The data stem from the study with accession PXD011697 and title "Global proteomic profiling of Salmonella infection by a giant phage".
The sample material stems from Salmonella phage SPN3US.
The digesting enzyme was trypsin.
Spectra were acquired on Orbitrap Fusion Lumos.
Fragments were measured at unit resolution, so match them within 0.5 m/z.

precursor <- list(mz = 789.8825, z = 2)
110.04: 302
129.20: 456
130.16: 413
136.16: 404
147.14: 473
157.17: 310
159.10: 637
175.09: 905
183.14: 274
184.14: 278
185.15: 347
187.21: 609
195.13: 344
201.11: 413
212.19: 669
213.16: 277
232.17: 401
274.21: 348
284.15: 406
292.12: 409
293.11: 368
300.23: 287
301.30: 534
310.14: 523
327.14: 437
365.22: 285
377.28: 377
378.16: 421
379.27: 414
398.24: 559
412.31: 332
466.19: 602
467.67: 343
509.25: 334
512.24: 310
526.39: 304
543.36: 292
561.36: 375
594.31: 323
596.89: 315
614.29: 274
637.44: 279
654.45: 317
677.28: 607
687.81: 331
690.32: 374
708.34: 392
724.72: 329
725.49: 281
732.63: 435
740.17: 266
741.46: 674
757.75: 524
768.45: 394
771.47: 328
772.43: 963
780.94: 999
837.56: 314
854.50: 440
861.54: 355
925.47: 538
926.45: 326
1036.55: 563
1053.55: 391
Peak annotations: 147.14 is y1 | 365.22 is y3 | 466.19 is y4 | 594.31 is y5 | 741.46 is y6 | 854.50 is y7 | 925.47 is y8 | 1053.55 is y9 | 212.19 is b2 | 327.14 is b3 | 398.24 is b4 | 526.39 is b5 | 654.45 is b6 | 195.13 is b2-NH3 | 310.14 is b3-NH3 | 509.25 is b5-NH3 | 637.44 is b6-NH3 | 184.14 is a2 | 780.94 is prec-H2O(2+) | 926.45 is y8 isotope
Interpretation: NPDAQQAIFQTM(ox)AK
Posterior probability: 99%
Calculated mass: 1577.7508 Da; Intensity explained: 34%; Backbone bonds with an ion: 11 of 13; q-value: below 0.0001; Precursor neutral mass: 1577.750 Da